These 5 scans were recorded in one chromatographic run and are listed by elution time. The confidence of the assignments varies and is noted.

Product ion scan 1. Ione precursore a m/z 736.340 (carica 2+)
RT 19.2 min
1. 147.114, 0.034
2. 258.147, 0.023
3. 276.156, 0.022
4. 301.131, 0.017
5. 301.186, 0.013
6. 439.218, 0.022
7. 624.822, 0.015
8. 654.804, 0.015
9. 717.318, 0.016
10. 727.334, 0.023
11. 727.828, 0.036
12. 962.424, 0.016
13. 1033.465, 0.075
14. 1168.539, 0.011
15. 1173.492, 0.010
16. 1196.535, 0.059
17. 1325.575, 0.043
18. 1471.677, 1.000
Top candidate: K(me)GVC(cam)EETSGAYEK
Assignment confidence: more likely than not
What each peak is:
1. 147.114, 0.034 = y1
2. 258.147, 0.023 = y2-18
3. 276.156, 0.022 = y2
4. 301.131, 0.017 = ?
5. 301.186, 0.013 = ?
6. 439.218, 0.022 = y3
7. 624.822, 0.015 = ?
8. 654.804, 0.015 = ?
9. 717.318, 0.016 = b6
10. 727.334, 0.023 = p-18^2
11. 727.828, 0.036 = p-17^2
12. 962.424, 0.016 = b9
13. 1033.465, 0.075 = b10
14. 1168.539, 0.011 = a11
15. 1173.492, 0.010 = y10
16. 1196.535, 0.059 = b11
17. 1325.575, 0.043 = b12
18. 1471.677, 1.000 = p

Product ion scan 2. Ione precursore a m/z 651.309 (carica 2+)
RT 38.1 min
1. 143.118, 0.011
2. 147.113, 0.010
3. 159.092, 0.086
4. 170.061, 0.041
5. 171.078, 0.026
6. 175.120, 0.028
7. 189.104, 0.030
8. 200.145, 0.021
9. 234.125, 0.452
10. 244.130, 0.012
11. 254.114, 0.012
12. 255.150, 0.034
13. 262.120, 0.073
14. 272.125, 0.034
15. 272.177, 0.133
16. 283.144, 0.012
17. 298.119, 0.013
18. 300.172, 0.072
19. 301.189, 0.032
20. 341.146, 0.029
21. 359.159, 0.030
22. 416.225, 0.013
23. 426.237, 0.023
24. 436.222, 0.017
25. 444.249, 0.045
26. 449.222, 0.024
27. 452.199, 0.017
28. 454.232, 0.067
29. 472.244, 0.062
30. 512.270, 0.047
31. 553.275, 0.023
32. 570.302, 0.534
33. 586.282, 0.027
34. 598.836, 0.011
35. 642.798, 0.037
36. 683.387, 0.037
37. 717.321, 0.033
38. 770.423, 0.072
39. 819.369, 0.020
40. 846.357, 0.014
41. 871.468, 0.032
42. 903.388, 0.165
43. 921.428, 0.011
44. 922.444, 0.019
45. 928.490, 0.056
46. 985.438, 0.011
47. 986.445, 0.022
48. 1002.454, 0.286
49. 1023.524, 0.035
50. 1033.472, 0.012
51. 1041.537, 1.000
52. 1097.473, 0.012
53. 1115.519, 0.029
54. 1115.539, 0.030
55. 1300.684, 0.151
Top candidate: WLVGEMHC(pam)QK
Assignment confidence: more likely than not
What each peak is:
1. 143.118, 0.011 = ?
2. 147.113, 0.010 = y1
3. 159.092, 0.086 = immonium W
4. 170.061, 0.041 = ?
5. 171.078, 0.026 = ?
6. 175.120, 0.028 = ?
7. 189.104, 0.030 = ?
8. 200.145, 0.021 = ?
9. 234.125, 0.452 = ?
10. 244.130, 0.012 = ?
11. 254.114, 0.012 = ?
12. 255.150, 0.034 = ?
13. 262.120, 0.073 = ?
14. 272.125, 0.034 = ?
15. 272.177, 0.133 = a2
16. 283.144, 0.012 = ?
17. 298.119, 0.013 = ?
18. 300.172, 0.072 = b2
19. 301.189, 0.032 = ?
20. 341.146, 0.029 = ?
21. 359.159, 0.030 = y5^2
22. 416.225, 0.013 = ?
23. 426.237, 0.023 = ?
24. 436.222, 0.017 = ?
25. 444.249, 0.045 = ?
26. 449.222, 0.024 = y3
27. 452.199, 0.017 = y7^2
28. 454.232, 0.067 = ?
29. 472.244, 0.062 = ?
30. 512.270, 0.047 = ?
31. 553.275, 0.023 = ?
32. 570.302, 0.534 = ?
33. 586.282, 0.027 = y4
34. 598.836, 0.011 = ?
35. 642.798, 0.037 = p-17^2
36. 683.387, 0.037 = ?
37. 717.321, 0.033 = y5
38. 770.423, 0.072 = ?
39. 819.369, 0.020 = ?
40. 846.357, 0.014 = y6
41. 871.468, 0.032 = ?
42. 903.388, 0.165 = y7
43. 921.428, 0.011 = ?
44. 922.444, 0.019 = ?
45. 928.490, 0.056 = ?
46. 985.438, 0.011 = y8-17
47. 986.445, 0.022 = ?
48. 1002.454, 0.286 = y8
49. 1023.524, 0.035 = ?
50. 1033.472, 0.012 = ?
51. 1041.537, 1.000 = ?
52. 1097.473, 0.012 = ?
53. 1115.519, 0.029 = ?
54. 1115.539, 0.030 = y9
55. 1300.684, 0.151 = ?

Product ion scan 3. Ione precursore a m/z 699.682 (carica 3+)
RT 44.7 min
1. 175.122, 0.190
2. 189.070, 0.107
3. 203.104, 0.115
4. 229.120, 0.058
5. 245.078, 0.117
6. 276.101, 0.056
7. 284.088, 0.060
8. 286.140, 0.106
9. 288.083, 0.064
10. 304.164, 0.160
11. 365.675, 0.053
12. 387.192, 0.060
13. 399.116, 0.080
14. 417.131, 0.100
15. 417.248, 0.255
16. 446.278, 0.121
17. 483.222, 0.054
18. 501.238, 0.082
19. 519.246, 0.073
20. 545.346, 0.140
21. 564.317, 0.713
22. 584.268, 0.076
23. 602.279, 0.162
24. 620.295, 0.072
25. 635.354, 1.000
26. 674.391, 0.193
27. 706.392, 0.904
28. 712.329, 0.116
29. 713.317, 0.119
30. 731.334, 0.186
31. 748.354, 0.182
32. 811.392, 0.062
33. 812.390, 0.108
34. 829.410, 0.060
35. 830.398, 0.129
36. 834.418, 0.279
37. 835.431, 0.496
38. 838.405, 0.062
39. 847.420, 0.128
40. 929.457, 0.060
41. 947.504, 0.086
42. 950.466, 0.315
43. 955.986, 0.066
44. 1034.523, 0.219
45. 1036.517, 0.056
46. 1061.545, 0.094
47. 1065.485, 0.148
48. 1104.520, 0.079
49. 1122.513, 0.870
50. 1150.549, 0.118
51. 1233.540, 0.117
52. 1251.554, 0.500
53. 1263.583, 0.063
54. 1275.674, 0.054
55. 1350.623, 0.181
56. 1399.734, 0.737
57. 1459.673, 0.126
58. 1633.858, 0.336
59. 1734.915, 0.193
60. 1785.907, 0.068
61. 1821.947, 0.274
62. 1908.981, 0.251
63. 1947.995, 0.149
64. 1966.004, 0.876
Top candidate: MGSSTSEK(me)TLNIC(cam)EVGTIR
Assignment confidence: more likely than not
Also possible: MGSSTSE(me)KTLNIC(cam)EVGTIR, less likely
What each peak is for the first candidate:
1. 175.122, 0.190 = y1
2. 189.070, 0.107 = b2
3. 203.104, 0.115 = ?
4. 229.120, 0.058 = ?
5. 245.078, 0.117 = ?
6. 276.101, 0.056 = b3
7. 284.088, 0.060 = ?
8. 286.140, 0.106 = int EVG
9. 288.083, 0.064 = ?
10. 304.164, 0.160 = ?
11. 365.675, 0.053 = ?
12. 387.192, 0.060 = int EVGT
13. 399.116, 0.080 = ?
14. 417.131, 0.100 = ?
15. 417.248, 0.255 = ?
16. 446.278, 0.121 = y4
17. 483.222, 0.054 = ?
18. 501.238, 0.082 = ?
19. 519.246, 0.073 = ?
20. 545.346, 0.140 = y5
21. 564.317, 0.713 = ?
22. 584.268, 0.076 = ?
23. 602.279, 0.162 = ?
24. 620.295, 0.072 = ?
25. 635.354, 1.000 = ?
26. 674.391, 0.193 = y6
27. 706.392, 0.904 = ?
28. 712.329, 0.116 = b13^2
29. 713.317, 0.119 = ?
30. 731.334, 0.186 = ?
31. 748.354, 0.182 = ?
32. 811.392, 0.062 = ?
33. 812.390, 0.108 = ?
34. 829.410, 0.060 = ?
35. 830.398, 0.129 = ?
36. 834.418, 0.279 = y7
37. 835.431, 0.496 = ?
38. 838.405, 0.062 = ?
39. 847.420, 0.128 = ?
40. 929.457, 0.060 = ?
41. 947.504, 0.086 = y8
42. 950.466, 0.315 = ?
43. 955.986, 0.066 = ?
44. 1034.523, 0.219 = ?
45. 1036.517, 0.056 = b10
46. 1061.545, 0.094 = y9
47. 1065.485, 0.148 = ?
48. 1104.520, 0.079 = ?
49. 1122.513, 0.870 = ?
50. 1150.549, 0.118 = b11
51. 1233.540, 0.117 = ?
52. 1251.554, 0.500 = ?
53. 1263.583, 0.063 = ?
54. 1275.674, 0.054 = y11
55. 1350.623, 0.181 = ?
56. 1399.734, 0.737 = ?
57. 1459.673, 0.126 = ?
58. 1633.858, 0.336 = y14
59. 1734.915, 0.193 = y15
60. 1785.907, 0.068 = ?
61. 1821.947, 0.274 = y16
62. 1908.981, 0.251 = y17
63. 1947.995, 0.149 = y18-18
64. 1966.004, 0.876 = y18

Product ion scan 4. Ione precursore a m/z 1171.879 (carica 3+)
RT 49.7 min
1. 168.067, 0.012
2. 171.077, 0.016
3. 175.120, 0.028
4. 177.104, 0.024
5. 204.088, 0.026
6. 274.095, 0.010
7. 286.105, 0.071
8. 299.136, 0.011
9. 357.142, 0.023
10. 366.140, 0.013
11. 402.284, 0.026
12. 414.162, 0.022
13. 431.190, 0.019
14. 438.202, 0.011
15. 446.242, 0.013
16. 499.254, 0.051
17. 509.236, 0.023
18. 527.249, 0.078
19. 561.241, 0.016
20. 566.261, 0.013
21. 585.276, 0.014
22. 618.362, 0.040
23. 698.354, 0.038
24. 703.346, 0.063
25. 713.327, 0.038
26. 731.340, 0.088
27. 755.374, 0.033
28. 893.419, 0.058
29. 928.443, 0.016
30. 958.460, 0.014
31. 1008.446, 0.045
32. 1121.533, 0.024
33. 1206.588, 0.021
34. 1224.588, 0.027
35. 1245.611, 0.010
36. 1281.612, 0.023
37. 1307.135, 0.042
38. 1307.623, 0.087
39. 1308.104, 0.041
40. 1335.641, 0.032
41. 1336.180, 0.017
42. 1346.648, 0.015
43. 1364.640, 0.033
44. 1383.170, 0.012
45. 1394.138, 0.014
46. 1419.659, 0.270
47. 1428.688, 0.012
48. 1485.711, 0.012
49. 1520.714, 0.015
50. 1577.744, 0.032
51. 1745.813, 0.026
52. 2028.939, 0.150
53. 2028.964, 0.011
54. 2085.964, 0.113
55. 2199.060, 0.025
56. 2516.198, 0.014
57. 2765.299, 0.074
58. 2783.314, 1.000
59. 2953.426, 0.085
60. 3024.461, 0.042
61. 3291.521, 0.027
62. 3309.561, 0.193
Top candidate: GFP(ox)GDAGLP(ox)GPP(ox)GFLGP(ox)P(ox)GPAGTP(ox)GQIDC(cam)DTDVKR
Assignment confidence: more likely than not
What each peak is:
1. 168.067, 0.012 = ?
2. 171.077, 0.016 = int P(ox)G
3. 175.120, 0.028 = y1
4. 177.104, 0.024 = a2
5. 204.088, 0.026 = ?
6. 274.095, 0.010 = ?
7. 286.105, 0.071 = int P(ox)GD
8. 299.136, 0.011 = int P(ox)GQ
9. 357.142, 0.023 = int P(ox)GDA
10. 366.140, 0.013 = ?
11. 402.284, 0.026 = y3
12. 414.162, 0.022 = int P(ox)GDAG
13. 431.190, 0.019 = ?
14. 438.202, 0.011 = int P(ox)GPP(ox)G
15. 446.242, 0.013 = ?
16. 499.254, 0.051 = ?
17. 509.236, 0.023 = int P(ox)P(ox)GPAG
18. 527.249, 0.078 = int P(ox)GQID
19. 561.241, 0.016 = b6
20. 566.261, 0.013 = ?
21. 585.276, 0.014 = ?
22. 618.362, 0.040 = y5
23. 698.354, 0.038 = ?
24. 703.346, 0.063 = a8
25. 713.327, 0.038 = b8-18
26. 731.340, 0.088 = b8
27. 755.374, 0.033 = ?
28. 893.419, 0.058 = y7
29. 928.443, 0.016 = ?
30. 958.460, 0.014 = y18^2
31. 1008.446, 0.045 = y8
32. 1121.533, 0.024 = y9
33. 1206.588, 0.021 = ?
34. 1224.588, 0.027 = ?
35. 1245.611, 0.010 = ?
36. 1281.612, 0.023 = ?
37. 1307.135, 0.042 = y25^2
38. 1307.623, 0.087 = ?
39. 1308.104, 0.041 = ?
40. 1335.641, 0.032 = y26^2
41. 1336.180, 0.017 = ?
42. 1346.648, 0.015 = ?
43. 1364.640, 0.033 = ?
44. 1383.170, 0.012 = y27-18^2
45. 1394.138, 0.014 = ?
46. 1419.659, 0.270 = y12
47. 1428.688, 0.012 = b15
48. 1485.711, 0.012 = b16
49. 1520.714, 0.015 = y13
50. 1577.744, 0.032 = y14
51. 1745.813, 0.026 = y16
52. 2028.939, 0.150 = y19
53. 2028.964, 0.011 = ?
54. 2085.964, 0.113 = y20
55. 2199.060, 0.025 = y21
56. 2516.198, 0.014 = y24
57. 2765.299, 0.074 = y27-18
58. 2783.314, 1.000 = y27
59. 2953.426, 0.085 = y29
60. 3024.461, 0.042 = y30
61. 3291.521, 0.027 = y33-18
62. 3309.561, 0.193 = y33

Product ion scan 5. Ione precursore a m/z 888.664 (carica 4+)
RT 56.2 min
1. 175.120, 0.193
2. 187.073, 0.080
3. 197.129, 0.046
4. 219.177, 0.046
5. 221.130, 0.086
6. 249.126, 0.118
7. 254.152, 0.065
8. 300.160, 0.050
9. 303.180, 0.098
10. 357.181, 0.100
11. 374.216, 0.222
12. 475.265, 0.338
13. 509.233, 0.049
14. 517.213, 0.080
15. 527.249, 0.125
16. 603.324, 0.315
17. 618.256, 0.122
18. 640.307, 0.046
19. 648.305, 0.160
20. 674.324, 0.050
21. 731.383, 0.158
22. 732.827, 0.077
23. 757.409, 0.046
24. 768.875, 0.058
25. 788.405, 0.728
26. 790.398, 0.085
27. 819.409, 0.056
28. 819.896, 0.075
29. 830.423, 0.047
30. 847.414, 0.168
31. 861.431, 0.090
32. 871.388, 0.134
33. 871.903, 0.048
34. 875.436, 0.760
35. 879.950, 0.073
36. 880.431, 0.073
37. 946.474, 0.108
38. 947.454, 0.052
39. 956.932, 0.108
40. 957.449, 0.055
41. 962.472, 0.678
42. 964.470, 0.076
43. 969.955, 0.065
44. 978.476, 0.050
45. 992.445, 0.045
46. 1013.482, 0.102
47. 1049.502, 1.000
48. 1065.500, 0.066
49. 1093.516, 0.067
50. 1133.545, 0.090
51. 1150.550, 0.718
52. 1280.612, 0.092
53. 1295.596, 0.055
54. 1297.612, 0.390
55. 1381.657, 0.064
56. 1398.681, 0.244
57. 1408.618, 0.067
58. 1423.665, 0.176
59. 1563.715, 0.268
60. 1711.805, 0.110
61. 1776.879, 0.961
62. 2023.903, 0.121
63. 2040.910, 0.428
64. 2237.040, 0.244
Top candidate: ADIGC(cam)TPGSGK(me)DYAGVFSDAGLTFTSSSGQQTAQR
Assignment confidence: more likely than not
Also possible: ADIGC(cam)TPGSGKD(me)YAGVFSDAGLTFTSSSGQQTAQR, less likely
What each peak is for the first candidate:
1. 175.120, 0.193 = y1
2. 187.073, 0.080 = b2
3. 197.129, 0.046 = ?
4. 219.177, 0.046 = ?
5. 221.130, 0.086 = int TF-28
6. 249.126, 0.118 = int TF
7. 254.152, 0.065 = ?
8. 300.160, 0.050 = b3
9. 303.180, 0.098 = y2
10. 357.181, 0.100 = b4
11. 374.216, 0.222 = y3
12. 475.265, 0.338 = y4
13. 509.233, 0.049 = ?
14. 517.213, 0.080 = b5
15. 527.249, 0.125 = ?
16. 603.324, 0.315 = y5
17. 618.256, 0.122 = b6
18. 640.307, 0.046 = y12-18^2
19. 648.305, 0.160 = ?
20. 674.324, 0.050 = ?
21. 731.383, 0.158 = y6
22. 732.827, 0.077 = b15^2
23. 757.409, 0.046 = ?
24. 768.875, 0.058 = ?
25. 788.405, 0.728 = y7
26. 790.398, 0.085 = ?
27. 819.409, 0.056 = ?
28. 819.896, 0.075 = ?
29. 830.423, 0.047 = ?
30. 847.414, 0.168 = ?
31. 861.431, 0.090 = ?
32. 871.388, 0.134 = ?
33. 871.903, 0.048 = ?
34. 875.436, 0.760 = y8
35. 879.950, 0.073 = ?
36. 880.431, 0.073 = ?
37. 946.474, 0.108 = ?
38. 947.454, 0.052 = ?
39. 956.932, 0.108 = b19^2
40. 957.449, 0.055 = ?
41. 962.472, 0.678 = y9
42. 964.470, 0.076 = ?
43. 969.955, 0.065 = ?
44. 978.476, 0.050 = ?
45. 992.445, 0.045 = b20^2
46. 1013.482, 0.102 = ?
47. 1049.502, 1.000 = y10
48. 1065.500, 0.066 = ?
49. 1093.516, 0.067 = ?
50. 1133.545, 0.090 = ?
51. 1150.550, 0.718 = y11
52. 1280.612, 0.092 = ?
53. 1295.596, 0.055 = b26^2
54. 1297.612, 0.390 = y12
55. 1381.657, 0.064 = y13-17
56. 1398.681, 0.244 = y13
57. 1408.618, 0.067 = ?
58. 1423.665, 0.176 = ?
59. 1563.715, 0.268 = b16
60. 1711.805, 0.110 = ?
61. 1776.879, 0.961 = ?
62. 2023.903, 0.121 = b21-17
63. 2040.910, 0.428 = b21
64. 2237.040, 0.244 = b23-18

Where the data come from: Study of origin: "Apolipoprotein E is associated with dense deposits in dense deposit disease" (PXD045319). The origin of the sample is Homo sapiens. FFPE kidney sections; glomeruli laser-microdissected, heat-extracted in Tris/zwittergent, reduced (TCEP), alkylated, trypsin/LysC digested; nanoLC C18 80-min gradient, DDA on Orbitrap Exploris 480 or Q Exactive HF. Proteins were proteolysed with trypsin.